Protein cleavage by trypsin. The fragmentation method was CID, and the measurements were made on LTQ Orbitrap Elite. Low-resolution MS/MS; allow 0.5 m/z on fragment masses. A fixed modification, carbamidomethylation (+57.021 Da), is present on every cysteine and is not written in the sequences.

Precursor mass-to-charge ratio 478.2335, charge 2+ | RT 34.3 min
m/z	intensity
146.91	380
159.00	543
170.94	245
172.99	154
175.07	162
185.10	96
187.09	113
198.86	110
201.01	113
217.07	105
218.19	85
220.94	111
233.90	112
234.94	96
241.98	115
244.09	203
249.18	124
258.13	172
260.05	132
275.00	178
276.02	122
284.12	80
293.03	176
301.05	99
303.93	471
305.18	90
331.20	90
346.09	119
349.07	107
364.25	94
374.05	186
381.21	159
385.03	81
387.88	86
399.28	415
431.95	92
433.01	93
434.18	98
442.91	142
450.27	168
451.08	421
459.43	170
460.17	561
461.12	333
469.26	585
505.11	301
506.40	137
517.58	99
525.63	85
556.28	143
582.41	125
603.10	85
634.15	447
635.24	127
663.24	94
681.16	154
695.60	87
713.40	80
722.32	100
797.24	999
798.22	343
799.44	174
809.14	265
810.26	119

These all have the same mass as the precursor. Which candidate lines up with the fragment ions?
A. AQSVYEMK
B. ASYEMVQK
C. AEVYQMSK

B, sequence ASYEMVQK. Totals of matched b and y ions: 3 for A, 13 for B and 6 for C.

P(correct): 0.99
Matched peaks: 146.91 is y1; 275.00 is y2; 374.05 is y3; 505.11 is y4; 634.15 is y5; 797.24 is y6; 399.28 is y6^2; 159.00 is b2; 451.08 is b4; 681.16 is b6; 809.14 is b7; 303.93 is b3-H2O; 433.01 is b4-H2O; 469.26 is p-H2O^2; 635.24 is y5 iso1; 798.22 is y6 iso1; 810.26 is b7 iso1